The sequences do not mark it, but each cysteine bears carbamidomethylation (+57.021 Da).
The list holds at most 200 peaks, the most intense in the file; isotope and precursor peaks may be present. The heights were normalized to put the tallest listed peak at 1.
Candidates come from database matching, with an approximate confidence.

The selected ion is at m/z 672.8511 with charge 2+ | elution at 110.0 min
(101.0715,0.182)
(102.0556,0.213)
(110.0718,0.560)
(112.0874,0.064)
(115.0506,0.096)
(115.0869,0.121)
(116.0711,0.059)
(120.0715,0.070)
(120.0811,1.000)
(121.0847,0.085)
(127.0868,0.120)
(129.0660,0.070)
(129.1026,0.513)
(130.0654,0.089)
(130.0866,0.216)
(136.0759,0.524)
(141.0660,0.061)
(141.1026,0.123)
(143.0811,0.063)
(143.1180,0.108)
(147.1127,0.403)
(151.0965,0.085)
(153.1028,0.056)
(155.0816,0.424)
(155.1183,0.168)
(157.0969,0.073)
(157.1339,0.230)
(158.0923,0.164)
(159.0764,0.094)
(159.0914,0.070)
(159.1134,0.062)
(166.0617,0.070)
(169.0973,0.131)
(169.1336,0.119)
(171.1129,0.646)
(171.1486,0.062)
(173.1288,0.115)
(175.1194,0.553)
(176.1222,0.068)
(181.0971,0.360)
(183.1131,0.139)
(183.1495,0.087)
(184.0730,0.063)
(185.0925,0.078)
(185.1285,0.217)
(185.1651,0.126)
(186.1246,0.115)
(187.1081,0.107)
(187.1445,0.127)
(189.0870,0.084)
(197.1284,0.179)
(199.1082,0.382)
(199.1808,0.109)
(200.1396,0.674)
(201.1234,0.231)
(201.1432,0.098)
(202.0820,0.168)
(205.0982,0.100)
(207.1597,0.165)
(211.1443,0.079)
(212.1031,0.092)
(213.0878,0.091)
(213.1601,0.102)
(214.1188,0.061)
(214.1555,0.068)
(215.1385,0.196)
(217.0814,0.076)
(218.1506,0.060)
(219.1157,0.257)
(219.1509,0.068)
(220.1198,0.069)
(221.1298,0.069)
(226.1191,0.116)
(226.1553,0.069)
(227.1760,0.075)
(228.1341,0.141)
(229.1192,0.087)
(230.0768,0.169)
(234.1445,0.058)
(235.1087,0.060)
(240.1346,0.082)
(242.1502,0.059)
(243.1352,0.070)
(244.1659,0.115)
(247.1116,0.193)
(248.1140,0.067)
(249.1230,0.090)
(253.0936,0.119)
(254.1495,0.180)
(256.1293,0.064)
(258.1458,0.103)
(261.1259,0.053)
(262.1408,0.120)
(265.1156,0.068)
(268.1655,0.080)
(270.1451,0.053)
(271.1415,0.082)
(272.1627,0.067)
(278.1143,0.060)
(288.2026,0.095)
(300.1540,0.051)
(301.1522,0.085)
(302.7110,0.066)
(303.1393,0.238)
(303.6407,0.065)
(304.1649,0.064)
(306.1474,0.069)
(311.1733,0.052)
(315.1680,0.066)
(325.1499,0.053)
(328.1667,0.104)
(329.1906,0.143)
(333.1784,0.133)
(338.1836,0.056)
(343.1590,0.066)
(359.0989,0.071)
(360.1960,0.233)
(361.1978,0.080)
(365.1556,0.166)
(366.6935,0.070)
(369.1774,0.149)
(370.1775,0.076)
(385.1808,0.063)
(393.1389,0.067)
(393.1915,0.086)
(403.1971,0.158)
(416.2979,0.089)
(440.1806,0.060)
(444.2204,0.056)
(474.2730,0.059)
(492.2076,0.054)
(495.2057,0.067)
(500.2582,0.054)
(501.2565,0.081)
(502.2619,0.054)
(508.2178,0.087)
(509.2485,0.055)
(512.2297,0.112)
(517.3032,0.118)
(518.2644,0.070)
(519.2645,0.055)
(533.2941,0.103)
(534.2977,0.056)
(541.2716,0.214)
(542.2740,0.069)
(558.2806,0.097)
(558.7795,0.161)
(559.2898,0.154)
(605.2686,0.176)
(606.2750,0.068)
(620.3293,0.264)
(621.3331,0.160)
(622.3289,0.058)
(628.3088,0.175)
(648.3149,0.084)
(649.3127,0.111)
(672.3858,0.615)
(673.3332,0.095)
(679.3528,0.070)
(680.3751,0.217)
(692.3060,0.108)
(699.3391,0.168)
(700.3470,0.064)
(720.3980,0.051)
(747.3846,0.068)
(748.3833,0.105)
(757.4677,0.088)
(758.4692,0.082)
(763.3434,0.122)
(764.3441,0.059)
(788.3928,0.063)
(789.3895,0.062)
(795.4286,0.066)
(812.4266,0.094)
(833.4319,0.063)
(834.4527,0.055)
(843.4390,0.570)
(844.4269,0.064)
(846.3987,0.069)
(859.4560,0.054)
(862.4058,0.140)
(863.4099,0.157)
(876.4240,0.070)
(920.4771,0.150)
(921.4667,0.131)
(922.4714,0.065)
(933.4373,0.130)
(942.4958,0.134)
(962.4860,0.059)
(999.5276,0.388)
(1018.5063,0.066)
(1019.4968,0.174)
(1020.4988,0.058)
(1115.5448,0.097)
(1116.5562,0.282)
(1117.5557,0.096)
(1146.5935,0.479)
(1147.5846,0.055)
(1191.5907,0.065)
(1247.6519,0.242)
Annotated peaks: 112.0874 (immonium R-NH3), 120.0811 (immonium F), 121.0847 (immonium F isotope), 136.0759 (immonium Y), 158.0923 (y1-NH3), 171.1129 (a2), 175.1194 (y1), 176.1222 (y1 isotope), 181.0971 (b2-H2O), 199.1082 (b2), 288.2026 (y2), 304.1649 (int FGV), 306.1474 (int TFG), 328.1667 (b3-H2O), 385.1808 (b4-H2O), 403.1971 (b4), 517.3032 (y5), 680.3751 (y6), 843.4390 (y7), 942.4958 (y8), 999.5276 (y9), 1146.5935 (y10), 1247.6519 (y11)
Best hit: PTFGVYYGTAIR
How sure: 99%
PTMs: none | Molecular formula: C64H93N15O17 | Precursor error: +0.2 ppm | Intensity explained: 24% | Bond coverage: 9 of 11 | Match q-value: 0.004 | From protein: NADH dehydrogenase [ubiquinone] 1 beta subcomplex subunit 6 (ndub-6, Q23597) | Observed mass: 1343.688 Da | Order taken from the database: G8-A10

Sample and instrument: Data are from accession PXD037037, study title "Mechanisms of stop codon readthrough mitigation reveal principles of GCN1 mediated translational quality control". Species listed for the study: Caenorhabditis elegans and Homo sapiens. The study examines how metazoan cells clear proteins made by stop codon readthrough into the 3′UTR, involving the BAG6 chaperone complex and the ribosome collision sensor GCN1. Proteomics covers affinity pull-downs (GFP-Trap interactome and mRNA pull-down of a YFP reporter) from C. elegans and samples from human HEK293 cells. Protease for the digest: trypsin. The instrument in this experiment was Q Exactive HF; ions were fragmented by HCD.